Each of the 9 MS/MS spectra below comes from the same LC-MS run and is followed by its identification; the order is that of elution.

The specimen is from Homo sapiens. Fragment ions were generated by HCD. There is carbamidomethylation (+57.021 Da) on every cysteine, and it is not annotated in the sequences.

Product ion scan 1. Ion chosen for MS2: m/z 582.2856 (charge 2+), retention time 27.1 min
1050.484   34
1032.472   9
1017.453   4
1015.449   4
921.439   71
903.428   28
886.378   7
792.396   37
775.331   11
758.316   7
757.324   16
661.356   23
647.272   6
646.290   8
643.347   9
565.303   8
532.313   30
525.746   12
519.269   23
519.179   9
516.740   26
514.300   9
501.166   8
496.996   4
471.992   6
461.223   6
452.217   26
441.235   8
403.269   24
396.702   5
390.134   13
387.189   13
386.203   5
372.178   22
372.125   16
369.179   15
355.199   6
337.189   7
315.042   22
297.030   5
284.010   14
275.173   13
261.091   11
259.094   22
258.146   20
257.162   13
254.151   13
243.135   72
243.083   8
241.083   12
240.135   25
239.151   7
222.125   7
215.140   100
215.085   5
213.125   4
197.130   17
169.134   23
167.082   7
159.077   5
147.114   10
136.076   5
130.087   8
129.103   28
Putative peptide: IEEMEEKQK (prob. 99%)
Elemental formula: C48H82N12O19S
Share of listed intensity explained: 73%
Source protein: Kinesin-like protein KIF16B (KIF16B, Q96L93)
Location: 616-624
Order taken from the database: none
Annotation: 129.103 [y1-H2O], 130.087 [y1-NH3], 147.114 [y1], 215.140 [a2], 241.083 [internal EE-H2O], 243.083 [internal EM-H2O], 243.135 [b2], 257.162 [y2-H2O], 258.146 [y2-NH3], 259.094 [internal EE], 261.091 [internal EM], 275.173 [y2], 369.179 [internal EEK-H2O], 372.125 [internal EEM-H2O], 372.178 [b3], 386.203 [internal EKQ], 387.189 [internal EEK], 390.134 [internal EEM], 396.702 [y6 2+], 403.269 [y3], 452.217 [y7-H2O 2+], 461.223 [y7 2+], 514.300 [y4-H2O], 516.740 [y8-H2O 2+], 519.179 [internal EEME], 525.746 [y8 2+], 532.313 [y4], 643.347 [y5-H2O], 661.356 [y5], 792.396 [y6], 903.428 [y7-H2O], 921.439 [y7], 1017.453 [b8], 1032.472 [y8-H2O], 1050.484 [y8]

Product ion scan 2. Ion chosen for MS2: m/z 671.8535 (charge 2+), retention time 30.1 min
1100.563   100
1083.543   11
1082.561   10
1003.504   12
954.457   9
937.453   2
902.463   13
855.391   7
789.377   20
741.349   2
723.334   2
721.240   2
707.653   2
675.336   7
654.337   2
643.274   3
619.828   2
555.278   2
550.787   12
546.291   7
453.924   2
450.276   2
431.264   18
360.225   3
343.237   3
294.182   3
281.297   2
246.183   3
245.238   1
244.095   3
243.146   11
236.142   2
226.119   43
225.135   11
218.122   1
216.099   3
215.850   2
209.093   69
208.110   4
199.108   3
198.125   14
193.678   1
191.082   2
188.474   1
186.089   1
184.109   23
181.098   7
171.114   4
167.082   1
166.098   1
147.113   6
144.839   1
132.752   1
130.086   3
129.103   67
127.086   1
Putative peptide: NKPTINEDANVK (prob. 99%)
Elemental formula: C56H95N17O21
Share of listed intensity explained: 69%
Source protein: Kinesin-like protein KIF16B (KIF16B, Q96L93)
Location: 360-371
Order taken from the database: N1-K2
Annotation: 129.103 [y1-H2O], 130.086 [y1-NH3], 147.113 [y1], 171.114 [internal PT-CO], 181.098 [internal PT-H2O], 186.089 [internal AN], 199.108 [internal PT], 216.099 [internal NE-CO], 225.135 [b2-H2O], 226.119 [b2-NH3], 243.146 [b2], 244.095 [internal NE], 246.183 [y2], 360.225 [y3], 431.264 [y4], 546.291 [y5], 550.787 [y10 2+], 555.278 [internal PTINE], 675.336 [y6], 789.377 [y7], 902.463 [y8], 1003.504 [y9], 1082.561 [y10-H2O], 1083.543 [y10-NH3], 1100.563 [y10]

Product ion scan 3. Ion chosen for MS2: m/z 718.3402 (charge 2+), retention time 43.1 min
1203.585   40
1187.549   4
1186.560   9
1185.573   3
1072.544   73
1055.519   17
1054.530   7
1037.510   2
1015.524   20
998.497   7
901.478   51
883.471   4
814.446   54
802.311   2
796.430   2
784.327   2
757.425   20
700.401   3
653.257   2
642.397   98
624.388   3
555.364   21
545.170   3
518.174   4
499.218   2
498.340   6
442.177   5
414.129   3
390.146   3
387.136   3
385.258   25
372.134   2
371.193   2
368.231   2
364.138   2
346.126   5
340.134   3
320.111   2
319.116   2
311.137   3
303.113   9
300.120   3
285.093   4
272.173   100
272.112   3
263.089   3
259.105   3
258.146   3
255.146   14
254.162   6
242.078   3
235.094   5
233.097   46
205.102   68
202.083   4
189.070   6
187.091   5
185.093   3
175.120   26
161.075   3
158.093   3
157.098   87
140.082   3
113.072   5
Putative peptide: TMMGNSGDSGLIPR (prob. 99%)
Elemental formula: C57H98N18O21S2
Share of listed intensity explained: 83%
Source protein: Kinesin-like protein KIF16B (KIF16B, Q96L93)
Location: 111-124
Order taken from the database: T1-M2
Annotation: 158.093 [y1-NH3], 161.075 [internal MG-CO], 175.120 [y1], 189.070 [internal MG], 202.083 [internal NS], 205.102 [a2], 233.097 [b2], 235.094 [internal MM-CO], 254.162 [y2-H2O], 255.146 [y2-NH3], 258.146 [internal SGL], 259.105 [internal GNS], 263.089 [internal MM], 272.173 [y2], 303.113 [internal MGN], 320.111 [internal MMG], 346.126 [b3-H2O], 364.138 [b3], 368.231 [y3-NH3], 385.258 [y3], 390.146 [internal MGNS], 498.340 [y4], 518.174 [b5-NH3], 555.364 [y5], 624.388 [y6-H2O], 642.397 [y6], 757.425 [y7], 796.430 [y8-H2O], 814.446 [y8], 883.471 [y9-H2O], 901.478 [y9], 998.497 [y10-NH3], 1015.524 [y10], 1054.530 [y11-H2O], 1055.519 [y11-NH3], 1072.544 [y11], 1185.573 [y12-H2O], 1186.560 [y12-NH3], 1203.585 [y12]

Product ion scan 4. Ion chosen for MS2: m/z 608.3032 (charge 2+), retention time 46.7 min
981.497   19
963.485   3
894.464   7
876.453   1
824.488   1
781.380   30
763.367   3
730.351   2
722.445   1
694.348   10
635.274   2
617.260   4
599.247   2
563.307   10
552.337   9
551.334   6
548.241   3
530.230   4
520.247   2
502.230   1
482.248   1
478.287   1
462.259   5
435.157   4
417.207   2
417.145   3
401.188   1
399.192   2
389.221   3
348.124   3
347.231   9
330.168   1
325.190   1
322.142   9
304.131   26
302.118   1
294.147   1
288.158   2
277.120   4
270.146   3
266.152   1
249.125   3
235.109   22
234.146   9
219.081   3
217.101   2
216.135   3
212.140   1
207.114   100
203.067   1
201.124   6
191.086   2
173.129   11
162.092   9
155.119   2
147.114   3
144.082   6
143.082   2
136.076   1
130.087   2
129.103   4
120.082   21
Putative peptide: SFSLSMTDLSK (prob. 99%)
Elemental formula: C52H86N12O19S
Share of listed intensity explained: 80%
Source protein: Kinesin-like protein KIF16B (KIF16B, Q96L93)
Location: 571-581
Order taken from the database: S1-F2
Annotation: 120.082 [Imm-F], 129.103 [y1-H2O], 130.087 [y1-NH3], 147.114 [y1], 173.129 [internal SL-CO], 191.086 [internal SM-CO], 201.124 [internal SL], 207.114 [a2], 216.135 [y2-H2O], 217.101 [b2-H2O], 219.081 [internal SM], 234.146 [y2], 235.109 [b2], 270.146 [internal SLS-H2O], 288.158 [internal SLS], 294.147 [a3], 304.131 [b3-H2O], 322.142 [b3], 330.168 [internal TDL], 347.231 [y3], 348.124 [internal MTD], 435.157 [internal SMTD], 462.259 [y4], 482.248 [y9-H2O 2+], 563.307 [y5], 694.348 [y6], 763.367 [y7-H2O], 781.380 [y7], 876.453 [y8-H2O], 894.464 [y8], 963.485 [y9-H2O], 981.497 [y9]

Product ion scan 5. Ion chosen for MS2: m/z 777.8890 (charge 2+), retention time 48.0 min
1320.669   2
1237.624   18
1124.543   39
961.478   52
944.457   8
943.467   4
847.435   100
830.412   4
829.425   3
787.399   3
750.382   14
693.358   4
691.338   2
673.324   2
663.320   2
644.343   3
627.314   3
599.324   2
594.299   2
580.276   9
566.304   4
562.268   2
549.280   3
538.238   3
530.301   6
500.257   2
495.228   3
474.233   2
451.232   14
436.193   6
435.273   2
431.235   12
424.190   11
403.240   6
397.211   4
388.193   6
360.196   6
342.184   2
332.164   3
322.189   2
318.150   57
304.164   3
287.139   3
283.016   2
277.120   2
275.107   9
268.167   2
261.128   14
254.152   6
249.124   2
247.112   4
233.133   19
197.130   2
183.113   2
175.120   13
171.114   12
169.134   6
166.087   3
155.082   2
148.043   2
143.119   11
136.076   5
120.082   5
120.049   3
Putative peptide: AVM(+15.99)LYNPGLEFER (prob. 99%)
Elemental formula: C70H107N17O21S
Share of listed intensity explained: 87%
Source protein: Kinesin-like protein KIF16B (KIF16B, Q96L93)
Location: 588-600
Order taken from the database: A1-V2
Annotation: 120.082 [Imm-F], 136.076 [Imm-Y], 143.119 [a2], 155.082 [internal PG], 171.114 [b2], 175.120 [y1], 233.133 [internal M(+15.99)L-CO], 247.112 [internal VM(+15.99)], 249.124 [internal EF-CO], 254.152 [b3-CH4SO], 261.128 [internal M(+15.99)L], 268.167 [internal PGL], 277.120 [internal EF], 287.139 [y2-NH3], 304.164 [y2], 318.150 [b3], 360.196 [internal VM(+15.99)L], 397.211 [internal PGLE], 403.240 [a4], 424.190 [internal M(+15.99)LY], 431.235 [b4], 451.232 [y3], 530.301 [b5-CH4SO], 538.238 [internal M(+15.99)LYN], 562.268 [y4-H2O], 566.304 [a5], 580.276 [y4], 594.299 [b5], 644.343 [b6-CH4SO], 673.324 [internal PGLEFE], 693.358 [y5], 750.382 [y6], 829.425 [y7-H2O], 830.412 [y7-NH3], 847.435 [y7], 943.467 [y8-H2O], 944.457 [y8-NH3], 961.478 [y8], 1124.543 [y9], 1237.624 [y10], 1320.669 [y11-CH4SO]

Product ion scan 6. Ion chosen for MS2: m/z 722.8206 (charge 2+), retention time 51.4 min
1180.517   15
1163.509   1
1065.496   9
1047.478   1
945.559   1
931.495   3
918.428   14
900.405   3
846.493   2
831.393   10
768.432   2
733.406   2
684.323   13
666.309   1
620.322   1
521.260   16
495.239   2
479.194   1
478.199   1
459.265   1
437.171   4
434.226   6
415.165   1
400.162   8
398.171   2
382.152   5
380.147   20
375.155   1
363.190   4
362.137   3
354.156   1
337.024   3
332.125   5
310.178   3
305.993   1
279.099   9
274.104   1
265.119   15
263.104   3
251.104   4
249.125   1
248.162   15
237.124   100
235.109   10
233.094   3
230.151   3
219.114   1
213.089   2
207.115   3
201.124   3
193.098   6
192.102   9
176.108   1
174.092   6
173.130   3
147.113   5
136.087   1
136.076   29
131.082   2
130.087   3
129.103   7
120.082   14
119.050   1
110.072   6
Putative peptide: TYDFSFYSADTK (prob. 99%)
Elemental formula: C67H89N13O23
Share of listed intensity explained: 80%
Source protein: Kinesin-like protein KIF16B (KIF16B, Q96L93)
Location: 57-68
Order taken from the database: T1-Y2
Annotation: 120.082 [Imm-F], 129.103 [y1-H2O], 130.087 [y1-NH3], 136.076 [Imm-Y], 147.113 [y1], 207.115 [internal FS-CO], 230.151 [y2-H2O], 233.094 [internal YS-H2O], 235.109 [internal FS], 237.124 [a2], 248.162 [y2], 251.104 [internal YS], 263.104 [internal DF], 265.119 [b2], 274.104 [internal SAD], 279.099 [internal YD], 362.137 [b3-H2O], 363.190 [y3], 375.155 [internal SADT], 380.147 [b3], 398.171 [internal SFY], 434.226 [y4], 437.171 [internal YSAD], 521.260 [y5], 666.309 [y6-H2O], 684.323 [y6], 831.393 [y7], 918.428 [y8], 1047.478 [y9-H2O], 1065.496 [y9], 1180.517 [y10]

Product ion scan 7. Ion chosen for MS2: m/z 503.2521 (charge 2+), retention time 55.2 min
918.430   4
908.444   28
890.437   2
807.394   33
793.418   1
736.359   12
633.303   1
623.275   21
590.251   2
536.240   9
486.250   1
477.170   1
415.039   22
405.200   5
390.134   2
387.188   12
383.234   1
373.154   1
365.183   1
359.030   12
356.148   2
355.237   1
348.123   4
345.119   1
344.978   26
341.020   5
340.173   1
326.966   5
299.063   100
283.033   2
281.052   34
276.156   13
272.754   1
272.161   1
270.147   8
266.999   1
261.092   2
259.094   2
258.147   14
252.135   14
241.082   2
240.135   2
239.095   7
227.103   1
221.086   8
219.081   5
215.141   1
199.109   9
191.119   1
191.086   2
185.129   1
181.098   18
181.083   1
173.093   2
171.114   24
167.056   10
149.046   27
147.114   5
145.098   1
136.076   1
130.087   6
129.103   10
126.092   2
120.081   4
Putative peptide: PTALSMEEK (prob. 99%)
Elemental formula: C42H72N10O16S
Share of listed intensity explained: 48%
Source protein: Kinesin-like protein KIF16B (KIF16B, Q96L93)
Location: 399-407
Order taken from the database: none
Annotation: 129.103 [y1-H2O], 130.087 [y1-NH3], 145.098 [internal TA-CO], 147.114 [y1], 171.114 [a2], 173.093 [internal TA], 181.098 [b2-H2O], 185.129 [internal AL], 191.086 [internal SM-CO], 199.109 [b2], 219.081 [internal SM], 241.082 [internal EE-H2O], 252.135 [b3-H2O], 258.147 [y2-H2O], 259.094 [internal EE], 261.092 [internal ME], 270.147 [b3], 272.161 [internal ALS], 276.156 [y2], 348.123 [internal SME], 355.237 [a4], 383.234 [b4], 387.188 [y3-H2O], 390.134 [internal MEE], 405.200 [y3], 477.170 [internal SMEE], 536.240 [y4], 623.275 [y5], 736.359 [y6], 807.394 [y7], 890.437 [y8-H2O], 908.444 [y8]

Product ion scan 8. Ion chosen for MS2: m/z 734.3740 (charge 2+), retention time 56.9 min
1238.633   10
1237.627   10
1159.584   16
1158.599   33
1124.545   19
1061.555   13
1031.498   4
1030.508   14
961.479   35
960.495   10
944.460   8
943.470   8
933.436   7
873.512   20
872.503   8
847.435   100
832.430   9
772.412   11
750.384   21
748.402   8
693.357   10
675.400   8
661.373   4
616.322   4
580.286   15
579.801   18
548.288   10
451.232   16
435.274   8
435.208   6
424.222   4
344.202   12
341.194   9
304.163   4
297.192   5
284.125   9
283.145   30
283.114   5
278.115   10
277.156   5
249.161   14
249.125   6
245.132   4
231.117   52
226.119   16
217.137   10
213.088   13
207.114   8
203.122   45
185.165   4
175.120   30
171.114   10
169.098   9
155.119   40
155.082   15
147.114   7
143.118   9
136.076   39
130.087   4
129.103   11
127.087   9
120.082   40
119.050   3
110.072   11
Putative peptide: VMLYNPGLEFER (prob. 99%)
Elemental formula: C67H102N16O19S
Share of listed intensity explained: 57%
Source protein: Kinesin-like protein KIF16B (KIF16B, Q96L93)
Location: 589-600
Order taken from the database: V1-M2, L8-E9
Annotation: 120.082 [Imm-F], 127.087 [internal PG-CO], 136.076 [Imm-Y], 143.118 [internal GL-CO], 155.082 [internal PG], 171.114 [internal GL], 175.120 [y1], 203.122 [a2], 217.137 [internal ML-CO], 231.117 [b2], 245.132 [internal ML], 249.161 [internal LY-CO], 277.156 [internal LY], 278.115 [internal YN], 304.163 [y2], 344.202 [b3], 424.222 [y7 2+], 451.232 [y3], 693.357 [y5], 750.384 [y6], 847.435 [y7], 943.470 [y8-H2O], 944.460 [y8-NH3], 961.479 [y8], 1124.545 [y9], 1237.627 [y10], 1238.633 [y10 13C]

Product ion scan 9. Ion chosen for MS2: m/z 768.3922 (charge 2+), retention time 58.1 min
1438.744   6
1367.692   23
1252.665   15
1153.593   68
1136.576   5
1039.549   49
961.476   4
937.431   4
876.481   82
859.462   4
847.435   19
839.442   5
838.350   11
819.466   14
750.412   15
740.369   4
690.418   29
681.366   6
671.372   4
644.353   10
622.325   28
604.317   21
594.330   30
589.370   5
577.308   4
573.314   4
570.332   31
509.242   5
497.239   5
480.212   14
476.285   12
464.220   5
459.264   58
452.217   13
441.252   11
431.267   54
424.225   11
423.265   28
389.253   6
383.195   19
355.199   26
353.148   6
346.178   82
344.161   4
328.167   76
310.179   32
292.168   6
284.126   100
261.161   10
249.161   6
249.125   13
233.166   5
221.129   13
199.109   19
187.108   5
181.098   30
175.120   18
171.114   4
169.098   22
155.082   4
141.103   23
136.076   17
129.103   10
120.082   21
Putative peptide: PADVNYGETLSTLR (prob. 99%)
Elemental formula: C66H106N18O24
Share of listed intensity explained: 47%
Source protein: Kinesin-like protein KIF16B (KIF16B, Q96L93)
Location: 337-350
Order taken from the database: P1-A2, T12-L13
Annotation: 136.076 [Imm-Y], 141.103 [a2], 169.098 [b2], 175.120 [y1], 284.126 [b3], 355.199 [a4], 383.195 [b4], 389.253 [y3], 459.264 [y4-NH3], 476.285 [y4], 480.212 [b5-NH3], 497.239 [b5], 589.370 [y5], 690.418 [y6], 819.466 [y7], 859.462 [y8-NH3], 876.481 [y8], 1039.549 [y9], 1136.576 [y10-NH3], 1153.593 [y10], 1252.665 [y11], 1367.692 [y12]